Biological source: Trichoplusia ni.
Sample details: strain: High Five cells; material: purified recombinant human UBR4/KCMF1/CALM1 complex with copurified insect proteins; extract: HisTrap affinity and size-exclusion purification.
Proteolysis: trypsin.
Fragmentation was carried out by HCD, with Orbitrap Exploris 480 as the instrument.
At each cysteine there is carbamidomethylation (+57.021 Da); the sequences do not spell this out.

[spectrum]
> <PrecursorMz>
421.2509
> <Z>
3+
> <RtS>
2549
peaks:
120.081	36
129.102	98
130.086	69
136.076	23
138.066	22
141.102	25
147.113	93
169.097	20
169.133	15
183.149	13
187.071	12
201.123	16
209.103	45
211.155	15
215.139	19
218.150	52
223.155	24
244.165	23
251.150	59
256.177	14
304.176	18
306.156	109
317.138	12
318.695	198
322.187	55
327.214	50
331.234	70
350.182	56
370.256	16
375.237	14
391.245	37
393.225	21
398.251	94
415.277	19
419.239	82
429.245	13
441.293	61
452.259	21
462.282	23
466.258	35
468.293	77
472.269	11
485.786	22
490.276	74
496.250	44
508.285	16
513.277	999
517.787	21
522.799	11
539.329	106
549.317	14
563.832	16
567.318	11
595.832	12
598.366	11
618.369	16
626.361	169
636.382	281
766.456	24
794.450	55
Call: RVAADLPAHLAK - 99%
Chemical formula: C56H96N18O15
Precursor mass error: +0.5 ppm
Taxon: Trichoplusia ni
Precursor neutral mass: 1260.731 Da
Order not shown by the fragments: R1-V2
Peak identities: 120.081 is b(2)-NH3++, 129.102 is y(1)-H2O, 130.086 is y(1)-NH3, 141.102 is int. PA-CO, 147.113 is y(1), 169.097 is int. PA, 187.071 is int. AD, 201.123 is y(2)-NH3, 209.103 is int. AH, 218.150 is y(2), 223.155 is int. HL-CO, 251.150 is int. HL, 256.177 is b(2), 306.156 is int. PAH, 318.695 is y(6)++, 322.187 is int. AHL, 327.214 is b(3), 331.234 is y(3), 370.256 is a(4), 375.237 is y(7)++, 393.225 is int. AHLA, 398.251 is b(4), 419.239 is int. LPAH, 466.258 is b(9)++, 468.293 is y(4), 490.276 is int. PAHLA, 496.250 is b(5)-NH3, 513.277 is b(5), 522.799 is b(10)++, 539.329 is y(5), 549.317 is b(11)-H2O++, 598.366 is a(6), 626.361 is b(6), 636.382 is y(6), 766.456 is a(8), 794.450 is b(8)